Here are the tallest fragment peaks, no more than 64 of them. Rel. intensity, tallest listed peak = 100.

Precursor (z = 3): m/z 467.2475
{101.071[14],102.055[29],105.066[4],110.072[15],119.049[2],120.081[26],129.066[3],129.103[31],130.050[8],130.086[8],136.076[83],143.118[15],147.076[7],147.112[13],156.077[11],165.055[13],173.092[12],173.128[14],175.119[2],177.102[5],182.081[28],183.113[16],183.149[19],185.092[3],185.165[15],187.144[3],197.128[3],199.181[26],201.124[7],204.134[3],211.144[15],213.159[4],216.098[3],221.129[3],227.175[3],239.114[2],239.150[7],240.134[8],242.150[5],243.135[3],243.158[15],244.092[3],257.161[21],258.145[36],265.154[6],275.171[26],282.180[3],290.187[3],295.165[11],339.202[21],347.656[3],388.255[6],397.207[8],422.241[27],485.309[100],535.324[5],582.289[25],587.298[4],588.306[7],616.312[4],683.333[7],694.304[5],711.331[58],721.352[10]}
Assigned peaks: 147.112 [y1], 275.171 [y2], 388.255 [y3], 216.098 [b2], 129.103 [y1-H2O], 130.086 [y1-NH3], 257.161 [y2-H2O], 258.145 [y2-NH3], 101.071 [Imm-Q], 136.076 [Imm-Y]
Potential peptides:
1. TNPILYYM(ox)LQK	good, 85%
Chemical formula: C65H102N14O18S; Calculated mass: 1398.7217 Da; Mass error: -0.8 ppm; Matched intensity: 26%; Bond coverage: 4 of 10; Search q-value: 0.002; Protein match: Nuclear receptor-interacting protein 1 (Nrip1, Q8CBD1); Position in protein: 1066-1076; Stretches of unproven order: T1-N2, P3-M8

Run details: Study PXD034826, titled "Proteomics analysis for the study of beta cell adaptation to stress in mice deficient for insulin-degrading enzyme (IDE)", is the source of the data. The sample was obtained from Mus musculus. Experimental condition: strain: NOD; material: pancreatic islets. The digestion used trypsin. Data acquired on timsTOF. The peak lists were processed by MaxQuant, which moves fragments of known charge to their 1+ m/z.